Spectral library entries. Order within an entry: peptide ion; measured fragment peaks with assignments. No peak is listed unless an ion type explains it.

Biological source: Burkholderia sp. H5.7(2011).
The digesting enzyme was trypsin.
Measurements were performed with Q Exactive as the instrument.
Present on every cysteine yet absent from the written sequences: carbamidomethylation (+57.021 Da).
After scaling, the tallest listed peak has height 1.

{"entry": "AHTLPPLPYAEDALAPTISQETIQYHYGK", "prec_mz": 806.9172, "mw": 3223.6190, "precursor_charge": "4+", "mzs": [233.129, 260.648, 261.123, 292.140, 300.156, 308.198, 309.172, 310.151, 316.114, 332.161, 367.198, 371.193, 387.152, 405.225, 414.242, 423.235, 461.205, 495.774, 502.278, 504.257, 520.289, 531.297, 568.311, 576.232, 617.338, 647.268, 667.320, 677.326, 688.854, 702.434, 712.416, 730.427, 733.865, 795.381, 823.912, 824.413, 832.406, 832.918, 868.439, 908.466, 924.989, 990.539, 1009.512, 1061.579, 1138.562, 1248.615, 1249.586, 1266.618, 1353.648, 1664.833, 1735.868], "intensities": [0.28, 0.08, 0.21, 0.10, 0.11, 0.13, 0.12, 0.15, 0.14, 0.21, 0.17, 0.04, 0.08, 0.21, 0.17, 0.34, 0.15, 0.04, 0.05, 0.19, 0.21, 0.05, 0.06, 0.27, 0.04, 0.10, 0.17, 0.05, 0.05, 0.10, 0.23, 1.00, 0.06, 0.17, 0.07, 0.09, 0.08, 0.63, 0.27, 0.09, 0.05, 0.06, 0.20, 0.05, 0.20, 0.05, 0.06, 0.10, 0.40, 0.37, 0.08], "ann": ["int(PY-28)", "b5^2", "int(PY)", "b3-18", "int(DAL)", "int(LPP)", "b6^2", "b3", "int(AED)", "int(PYA)", "y3", "int(DALA)", "int(AEDA)", "b4-18", "b8^2", "b4", "int(PYAE)", "b9^2", "b5-18", "y4", "b5", "b10^2", "int(PPLPY)", "int(PYAED)", "b6", "int(PYAEDA)", "y5", "y11^2", "b13^2", "a7", "b7-18", "b7", "y12^2", "y6", "y14-18^2", "y14-17^2", "y22^3", "y14^2", "y15^2", "y7", "y16^2", "b9", "y8", "b10", "y9", "y10-18", "y10-17", "y10", "y11", "y14", "y15"]}
Certainty: secure, 99%

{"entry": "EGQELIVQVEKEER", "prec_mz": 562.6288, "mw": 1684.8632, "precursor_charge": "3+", "mzs": [169.060, 175.119, 185.164, 186.087, 199.181, 213.160, 215.139, 227.175, 228.133, 240.098, 243.134, 258.108, 297.119, 304.161, 315.130, 341.219, 356.220, 395.205, 426.161, 433.203, 450.232, 450.724, 459.236, 508.772, 539.247, 565.313, 613.344, 621.856, 677.368, 690.340, 789.408, 900.442, 917.466, 1016.535, 1129.617], "intensities": [0.33, 0.23, 0.25, 0.34, 0.17, 0.06, 0.14, 0.16, 0.25, 0.05, 0.19, 0.14, 0.83, 0.20, 0.06, 0.07, 0.04, 0.12, 0.45, 0.14, 0.29, 0.32, 0.27, 1.00, 0.08, 0.75, 0.05, 0.41, 0.15, 0.42, 0.62, 0.15, 0.62, 0.43, 0.12], "ann": ["b2-18", "y1", "int(IV-28)", "int(GQ)", "int(LI-28)", "int(IV)", "int(EL-28)", "int(LI)", "int(VQ)", "int(QE-18)", "int(EL)", "int(QE)", "b3-18", "y2", "b3", "int(IVQ)", "int(ELI)", "y6^2", "b4-18", "y3", "y7-18^2", "y7-17^2", "y7^2", "y8^2", "b5-18", "y9^2", "y10-17^2", "y10^2", "y11-18^2", "y5", "y6", "y7-17", "y7", "y8", "y9"]}
Certainty: secure, 99%

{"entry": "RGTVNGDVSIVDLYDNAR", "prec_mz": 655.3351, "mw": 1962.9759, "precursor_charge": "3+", "mzs": [136.076, 169.098, 173.129, 175.119, 187.109, 201.124, 215.104, 328.187, 343.173, 350.673, 360.199, 400.211, 414.246, 434.716, 443.724, 475.226, 491.260, 528.290, 585.311, 621.269, 638.290, 700.338, 751.375, 799.402, 858.442, 866.401, 869.417, 886.440, 965.472, 971.531, 999.525, 1165.586, 1213.616], "intensities": [0.48, 0.12, 0.14, 0.17, 0.06, 0.17, 0.06, 0.07, 0.05, 0.07, 0.35, 0.05, 0.07, 0.25, 0.11, 0.31, 0.08, 0.08, 0.06, 0.05, 0.74, 0.79, 0.50, 0.26, 0.07, 1.00, 0.31, 0.60, 0.63, 0.24, 0.34, 0.12, 0.23], "ann": ["immonium Y", "int(VS-18)", "int(TV-28)", "y1", "int(VS)", "int(TV)", "int(DV)", "int(IVD)", "y3-17", "b7^2", "y3", "b8^2", "b4", "b9-18^2", "b9^2", "y4", "b10-18^2", "b5", "b6", "y5-17", "y5", "b7", "y6", "b8", "a9", "y7", "b9-17", "b9", "y8", "a10", "b10", "y10", "b12"]}
Certainty: secure, 99%

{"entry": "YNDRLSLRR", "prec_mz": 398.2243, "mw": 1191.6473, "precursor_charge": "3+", "mzs": [86.097, 87.056, 112.087, 136.076, 157.109, 158.093, 175.119, 222.655, 261.088, 267.512, 278.114, 305.853, 322.714, 343.869, 392.550, 400.763, 449.272, 449.766, 506.295, 506.788, 509.773, 514.310, 515.301, 549.242, 627.394], "intensities": [0.13, 0.02, 0.07, 1.00, 0.02, 0.02, 0.27, 0.02, 0.02, 0.16, 0.02, 0.01, 0.05, 0.02, 0.11, 0.04, 0.02, 0.13, 0.06, 0.44, 0.03, 0.03, 0.10, 0.02, 0.02], "ann": ["immonium L/I", "immonium N", "immonium R-17", "immonium Y", "y1-18", "y1-17", "y1", "y3^2", "b2-17", "y6^3", "b2", "y7^3", "y5^2", "y8^3", "precursor-17^3", "y6^2", "y7-18^2", "y7-17^2", "y8-18^2", "y8-17^2", "b8^2", "y4-17", "y8^2", "b4", "y5-17"]}
Certainty: secure, 99%